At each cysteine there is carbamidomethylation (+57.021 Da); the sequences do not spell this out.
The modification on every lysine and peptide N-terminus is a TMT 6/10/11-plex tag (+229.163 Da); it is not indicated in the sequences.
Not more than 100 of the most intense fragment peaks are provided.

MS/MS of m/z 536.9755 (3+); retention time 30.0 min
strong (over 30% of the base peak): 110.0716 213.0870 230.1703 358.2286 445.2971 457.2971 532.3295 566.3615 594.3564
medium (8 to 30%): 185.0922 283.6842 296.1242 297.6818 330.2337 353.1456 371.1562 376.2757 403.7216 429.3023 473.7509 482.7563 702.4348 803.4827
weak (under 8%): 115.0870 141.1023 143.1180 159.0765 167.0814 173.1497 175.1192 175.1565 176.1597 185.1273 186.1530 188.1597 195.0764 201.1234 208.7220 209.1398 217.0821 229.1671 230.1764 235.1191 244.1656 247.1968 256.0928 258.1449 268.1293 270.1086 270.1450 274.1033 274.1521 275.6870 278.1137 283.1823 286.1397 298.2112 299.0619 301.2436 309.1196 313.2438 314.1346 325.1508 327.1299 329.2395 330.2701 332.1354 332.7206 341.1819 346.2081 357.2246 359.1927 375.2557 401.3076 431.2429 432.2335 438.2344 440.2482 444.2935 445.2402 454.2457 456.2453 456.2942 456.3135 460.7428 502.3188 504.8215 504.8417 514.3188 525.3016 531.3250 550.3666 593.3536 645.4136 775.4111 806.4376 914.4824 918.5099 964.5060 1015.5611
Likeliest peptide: QVHPDTGISS(-h2o)K
Conf.: 90%
Mods: dehydration on S10
Error: +0.6 ppm
Explained intensity: 82%
Cleavages seen: 10 of 10
Observed mass: 1607.905 Da
Stretches of unproven order: none
Peak identities:
457.2971	b2
358.2286	b1
445.2971	y2
594.3564	b3
230.1703	whole tag
532.3295	y3
110.0716	Imm-H
566.3615	a3
213.0870	int(PD)
429.3023	a2
403.7216	b5²⁺
376.2757	y1
330.2337	a1
371.1562	int(PDTG)
297.6818	b3²⁺
702.4348	y5
185.0922	int(PD-CO)
296.1242	int(PDT-H2O)
473.7509	b7-H2O²⁺
803.4827	y6
482.7563	b7²⁺
314.1346	int(PDT)
645.4136	y4
445.2402	b6-H2O²⁺
274.1033	int(DTG)
918.5099	y7
256.0928	int(DTG-H2O)
159.0765	int(TG)
235.1191	int(HP)
1015.5611	y8
454.2457	b6²⁺
806.4376	b5
514.3188	y3-H2O
359.1927	int(TGIS)
217.0821	int(DT)
201.1234	int(IS)
270.1450	int(ISS(-h2o))
964.5060	b7
258.1449	int(GIS)
346.2081	b4²⁺

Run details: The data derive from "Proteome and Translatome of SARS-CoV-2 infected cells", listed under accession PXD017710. The sample material stems from Homo sapiens. The sample: run type: fraction series; material: cells; fraction: 7. Protease used: trypsin. Fragmentation was carried out by HCD, with Q Exactive HF as the instrument.